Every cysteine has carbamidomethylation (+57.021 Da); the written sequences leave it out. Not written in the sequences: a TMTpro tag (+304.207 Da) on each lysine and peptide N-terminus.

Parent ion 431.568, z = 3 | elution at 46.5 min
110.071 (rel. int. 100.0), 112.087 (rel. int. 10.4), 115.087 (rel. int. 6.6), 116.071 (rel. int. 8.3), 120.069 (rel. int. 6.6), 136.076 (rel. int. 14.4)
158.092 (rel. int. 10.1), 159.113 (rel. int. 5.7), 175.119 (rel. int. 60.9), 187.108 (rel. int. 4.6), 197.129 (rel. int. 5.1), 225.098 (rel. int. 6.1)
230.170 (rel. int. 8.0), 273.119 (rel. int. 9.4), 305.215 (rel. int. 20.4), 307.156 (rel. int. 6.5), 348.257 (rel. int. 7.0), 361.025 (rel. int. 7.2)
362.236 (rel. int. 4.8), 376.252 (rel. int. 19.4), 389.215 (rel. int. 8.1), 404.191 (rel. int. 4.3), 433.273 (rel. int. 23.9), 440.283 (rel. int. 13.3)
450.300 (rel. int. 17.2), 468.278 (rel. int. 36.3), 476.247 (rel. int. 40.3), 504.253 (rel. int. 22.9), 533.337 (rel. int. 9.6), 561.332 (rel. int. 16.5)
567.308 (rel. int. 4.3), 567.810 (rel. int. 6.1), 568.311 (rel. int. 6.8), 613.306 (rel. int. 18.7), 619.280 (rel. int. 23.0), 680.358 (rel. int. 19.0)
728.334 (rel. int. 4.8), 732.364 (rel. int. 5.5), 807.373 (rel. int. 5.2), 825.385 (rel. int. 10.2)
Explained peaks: y1 +R (175.12) | y4 +SNQ (504.25) | y5 +D (619.28) | y6 +L (732.36) | b1 +A (376.25) | b2 +G (433.27) | b3 +Q (561.33) | y1-NH3 (158.09) | a1 (348.26) | a3 (533.34) | Imm-R-NH3 (112.09) | tag ion (305.22)
Proposed peptides:
1) AGQLDSNQR 0.99
Modified residues: only the fixed ones
Calculated monoisotopic mass: 1291.6805 Da
Bonds covered: 6 of 8
Taxon: Homo sapiens
Likely also present: YPDHSVDR/3 at m/z 431.56, with y3 (389.22) | y4 (476.25) | y5 (613.31) | b3 (680.36) | y6 (728.33) | y7 (825.39)

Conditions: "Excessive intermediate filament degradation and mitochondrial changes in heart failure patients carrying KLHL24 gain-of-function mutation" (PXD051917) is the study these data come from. This sample is of Homo sapiens origin. The sample was digested using trypsin. Instrument: Orbitrap Exploris 480, HCD.